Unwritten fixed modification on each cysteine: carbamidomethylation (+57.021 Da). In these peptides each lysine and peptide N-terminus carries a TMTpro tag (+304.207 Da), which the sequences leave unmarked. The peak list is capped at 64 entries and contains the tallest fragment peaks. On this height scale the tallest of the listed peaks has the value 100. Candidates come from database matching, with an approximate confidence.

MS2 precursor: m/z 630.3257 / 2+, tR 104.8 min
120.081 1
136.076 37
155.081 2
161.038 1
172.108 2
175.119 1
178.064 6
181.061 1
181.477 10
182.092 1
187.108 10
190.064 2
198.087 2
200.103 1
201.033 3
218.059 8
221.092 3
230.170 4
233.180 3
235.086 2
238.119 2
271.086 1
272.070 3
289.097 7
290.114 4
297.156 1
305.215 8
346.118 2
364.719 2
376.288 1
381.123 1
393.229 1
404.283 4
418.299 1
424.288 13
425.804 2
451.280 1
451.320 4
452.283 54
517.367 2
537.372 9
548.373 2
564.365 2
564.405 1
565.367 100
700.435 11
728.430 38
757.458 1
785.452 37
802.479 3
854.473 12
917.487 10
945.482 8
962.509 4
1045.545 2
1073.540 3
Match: FLYGCQAP
P(correct): 0.98
Close rivals: none found
Modified residues: only the fixed ones
Calculated monoisotopic mass: 1258.6341 Da
Error: +2.2 ppm
Backbone bonds with an ion: 6 of 7
Precursor neutral mass: 1258.637 Da
Peptide ends: one end was not made by the enzyme
Order not shown by the fragments: A7-P8
What each peak is: 565.37 -> b2; 452.28 -> b1; 728.43 -> b3; 136.08 -> imm(Y); 785.45 -> b4; 424.29 -> a1; 700.44 -> a3; 187.11 -> y2; 917.49 -> a5; 537.37 -> a2; 945.48 -> b5; 305.22 -> whole tag; 218.06 -> internal-GC; 289.10 -> internal-CQ; 221.09 -> internal-YG; 1073.54 -> b6; 190.06 -> internal-GC-CO; 346.12 -> internal-GCQ; 1045.55 -> a6; 172.11 -> internal-QA-CO; 381.12 -> internal-YGC; 120.08 -> imm(F); 200.10 -> internal-QA; 297.16 -> y3-H2O; 757.46 -> a4

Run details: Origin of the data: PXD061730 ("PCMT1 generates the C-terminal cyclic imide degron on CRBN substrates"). Organisms in this study: Homo sapiens and Mus musculus. Sample conditions: run type: fraction series; material: hippocampus; tmt channels: wild type and Crbn knockout mice (4 each); fraction: 7. The digesting enzyme was trypsin. Fragment spectra were generated by HCD and measured on Orbitrap Eclipse.